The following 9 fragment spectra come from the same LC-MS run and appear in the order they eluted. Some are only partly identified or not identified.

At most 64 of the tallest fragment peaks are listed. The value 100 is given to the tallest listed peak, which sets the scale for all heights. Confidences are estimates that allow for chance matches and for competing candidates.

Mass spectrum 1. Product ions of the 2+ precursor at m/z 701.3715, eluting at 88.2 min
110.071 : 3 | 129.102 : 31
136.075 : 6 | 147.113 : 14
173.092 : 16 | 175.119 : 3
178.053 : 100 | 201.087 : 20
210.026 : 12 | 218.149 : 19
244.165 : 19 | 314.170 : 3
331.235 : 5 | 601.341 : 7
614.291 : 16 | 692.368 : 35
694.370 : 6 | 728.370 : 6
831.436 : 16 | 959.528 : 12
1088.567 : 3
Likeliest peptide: EALEKAEHYLAK (fairly confident, 85%); EAIEKAEHYLAK (doubtful, 10%)
The I/L forms fit the peaks equally well.
Identified fragments under the best match:
m/z 692.368: precursor-H2O 2+
m/z 129.102: y1-H2O
m/z 201.087: b2
m/z 218.149: y2
m/z 831.436: y7
m/z 173.092: a2
m/z 147.113: y1
m/z 959.528: y8
m/z 136.075: immonium Y
m/z 331.235: y3
m/z 1088.567: y9
m/z 110.071: immonium H
m/z 314.170: b3

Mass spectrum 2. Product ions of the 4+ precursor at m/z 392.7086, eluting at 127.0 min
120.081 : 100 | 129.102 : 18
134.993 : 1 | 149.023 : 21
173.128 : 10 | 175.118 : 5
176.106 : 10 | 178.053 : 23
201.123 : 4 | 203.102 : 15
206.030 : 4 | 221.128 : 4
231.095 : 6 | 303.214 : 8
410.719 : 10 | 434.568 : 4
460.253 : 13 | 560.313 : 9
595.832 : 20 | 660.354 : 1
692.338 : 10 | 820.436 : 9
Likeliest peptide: FTEASLVKEMEKR (confident, 99%)
Identified fragments:
m/z 120.081: immonium F
m/z 595.832: y10 2+
m/z 203.102: internal-TE-CO
m/z 460.253: y7 2+
m/z 692.338: y5
m/z 173.128: internal-SL-CO
m/z 410.719: y6 2+
m/z 560.313: y9 2+
m/z 820.436: y6
m/z 303.214: y2
m/z 231.095: internal-TE
m/z 175.118: y1
m/z 221.128: a2
m/z 201.123: internal-SL
m/z 660.354: y11 2+

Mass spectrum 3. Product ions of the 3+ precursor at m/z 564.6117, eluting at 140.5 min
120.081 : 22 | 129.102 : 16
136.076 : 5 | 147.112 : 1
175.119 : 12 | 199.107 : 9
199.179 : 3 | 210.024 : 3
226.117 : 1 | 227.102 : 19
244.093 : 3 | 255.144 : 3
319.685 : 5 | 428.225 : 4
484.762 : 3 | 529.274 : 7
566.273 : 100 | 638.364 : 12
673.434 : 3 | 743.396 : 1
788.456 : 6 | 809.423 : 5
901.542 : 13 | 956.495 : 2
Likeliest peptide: MDQYVVFGNPIGHSK (fairly confident, 90%)
Identified fragments:
m/z 120.081: immonium F
m/z 129.102: y1-H2O
m/z 638.364: y6
m/z 136.076: immonium Y
m/z 319.685: y6 2+
m/z 809.423: y8
m/z 428.225: y4
m/z 956.495: y9
m/z 147.112: y1

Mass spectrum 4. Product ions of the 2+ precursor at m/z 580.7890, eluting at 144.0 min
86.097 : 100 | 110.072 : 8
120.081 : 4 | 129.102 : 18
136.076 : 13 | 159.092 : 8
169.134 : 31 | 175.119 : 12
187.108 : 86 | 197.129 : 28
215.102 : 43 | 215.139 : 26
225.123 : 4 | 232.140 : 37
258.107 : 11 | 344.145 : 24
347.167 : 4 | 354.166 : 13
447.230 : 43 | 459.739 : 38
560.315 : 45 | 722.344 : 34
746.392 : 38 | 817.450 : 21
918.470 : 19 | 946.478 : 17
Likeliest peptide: DVEAWISQGR (confident, 99%)
Identified fragments:
m/z 86.097: immonium L/I
m/z 187.108: a2
m/z 560.315: y5
m/z 447.230: y4
m/z 215.102: b2
m/z 746.392: y6
m/z 232.140: y2
m/z 344.145: b3
m/z 946.478: y8
m/z 175.119: y1
m/z 159.092: immonium W

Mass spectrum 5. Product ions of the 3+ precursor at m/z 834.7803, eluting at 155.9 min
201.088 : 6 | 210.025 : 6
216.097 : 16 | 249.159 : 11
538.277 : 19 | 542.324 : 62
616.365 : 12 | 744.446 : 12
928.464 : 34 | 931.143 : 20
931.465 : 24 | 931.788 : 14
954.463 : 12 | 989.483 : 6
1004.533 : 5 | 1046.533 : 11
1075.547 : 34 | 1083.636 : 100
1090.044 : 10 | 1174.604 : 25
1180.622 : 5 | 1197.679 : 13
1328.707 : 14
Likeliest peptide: AEASLKEQAFVMNPEIKVGELAK (fairly confident, 90%)
Identified fragments:
m/z 1083.636: y10
m/z 542.324: y10 2+
m/z 1075.547: b10
m/z 928.464: b9
m/z 1174.604: b11
m/z 538.277: b10 2+
m/z 1328.707: y12
m/z 1197.679: y11
m/z 616.365: y6
m/z 201.088: b2

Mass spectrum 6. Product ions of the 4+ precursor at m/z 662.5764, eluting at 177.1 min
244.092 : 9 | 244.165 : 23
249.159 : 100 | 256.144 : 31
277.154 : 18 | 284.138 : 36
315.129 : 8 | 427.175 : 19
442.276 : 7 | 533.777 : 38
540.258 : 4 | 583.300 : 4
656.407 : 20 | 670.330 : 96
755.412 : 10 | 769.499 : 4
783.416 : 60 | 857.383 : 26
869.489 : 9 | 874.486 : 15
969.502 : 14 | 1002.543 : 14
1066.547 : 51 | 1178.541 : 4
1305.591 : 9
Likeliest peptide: LYNEALKVYDDEQPWISMAHPK (fairly confident, 90%)
Identified fragments:
m/z 249.159: a2
m/z 670.330: y6
m/z 783.416: y7
m/z 1066.547: y9
m/z 533.777: y9 2+
m/z 284.138: internal-PW
m/z 256.144: internal-PW-CO
m/z 244.165: y2
m/z 427.175: internal-SMAH
m/z 277.154: b2
m/z 969.502: y8
m/z 244.092: internal-NE
m/z 315.129: internal-NEA
m/z 583.300: y5

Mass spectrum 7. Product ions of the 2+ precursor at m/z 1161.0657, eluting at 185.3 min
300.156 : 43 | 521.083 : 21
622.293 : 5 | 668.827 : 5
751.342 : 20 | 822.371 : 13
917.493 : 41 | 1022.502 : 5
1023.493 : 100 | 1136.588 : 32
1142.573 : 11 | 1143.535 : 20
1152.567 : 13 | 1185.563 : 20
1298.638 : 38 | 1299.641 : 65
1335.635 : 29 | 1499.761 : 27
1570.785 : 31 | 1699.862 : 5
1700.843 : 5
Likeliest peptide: IAGQDHEASLYLPMEGLASYR (fairly confident, 90%)
Identified fragments:
m/z 1023.493: y9
m/z 1299.641: y11
m/z 300.156: internal-EGL
m/z 1298.638: b12
m/z 1136.588: y10
m/z 1570.785: y14
m/z 1499.761: y13
m/z 1185.563: b11
m/z 751.342: b7
m/z 822.371: b8
m/z 1152.567: precursor-NH3 2+
m/z 1022.502: b10
m/z 1699.862: y15
m/z 622.293: b6

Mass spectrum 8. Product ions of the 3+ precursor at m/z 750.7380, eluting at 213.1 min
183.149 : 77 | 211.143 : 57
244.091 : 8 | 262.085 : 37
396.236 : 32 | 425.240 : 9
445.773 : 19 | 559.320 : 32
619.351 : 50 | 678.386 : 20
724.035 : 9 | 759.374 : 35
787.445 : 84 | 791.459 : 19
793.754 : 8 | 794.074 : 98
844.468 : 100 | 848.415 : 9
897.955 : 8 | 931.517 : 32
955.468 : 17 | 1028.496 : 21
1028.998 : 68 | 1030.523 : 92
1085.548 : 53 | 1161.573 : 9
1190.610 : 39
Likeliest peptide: PTPPVSVLVAQMGEGPAPLYAR (fairly confident, 90%)
Identified fragments:
m/z 844.468: y8
m/z 1030.523: y10
m/z 787.445: y7
m/z 619.351: y5
m/z 678.386: b7
m/z 791.459: b8
m/z 1161.573: y11
m/z 244.091: internal-GEG

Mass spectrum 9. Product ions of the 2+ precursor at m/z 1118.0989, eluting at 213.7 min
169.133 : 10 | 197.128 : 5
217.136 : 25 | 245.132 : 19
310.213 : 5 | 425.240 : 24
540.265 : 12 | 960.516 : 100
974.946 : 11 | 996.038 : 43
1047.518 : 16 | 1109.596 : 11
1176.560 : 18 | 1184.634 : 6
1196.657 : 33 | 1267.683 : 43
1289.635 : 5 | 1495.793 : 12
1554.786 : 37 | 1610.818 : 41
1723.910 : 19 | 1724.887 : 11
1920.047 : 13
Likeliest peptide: MIAPVLDDIASTYEGKLTVAK (leaning, 75%); MIAPVLDDIATTYDGKLTVAK (doubtful, 10%)
Another sequence also explains some of the peaks.
Identified fragments under the best match:
m/z 960.516: y18 2+
m/z 996.038: y19 2+
m/z 1267.683: y12
m/z 1610.818: y15
m/z 1196.657: y11
m/z 217.136: a2
m/z 425.240: internal-PVLD
m/z 245.132: b2
m/z 1723.910: y16
m/z 1920.047: y18
m/z 1495.793: y14
m/z 540.265: internal-PVLDD
m/z 1109.596: precursor-NH3 2+
m/z 169.133: internal-PV-CO
m/z 310.213: internal-PVL
m/z 197.128: internal-PV

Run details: The analysed material came from Pseudomonas putida KT2440. Sample conditions: strain: PaW85 (KT2440 isogenic); material: whole cells; genotype: truA deletion; medium: M9 glucose + casamino acids; time: mid-log phase. Digestion protease: trypsin. Acquisition instrument: LTQ Orbitrap XL.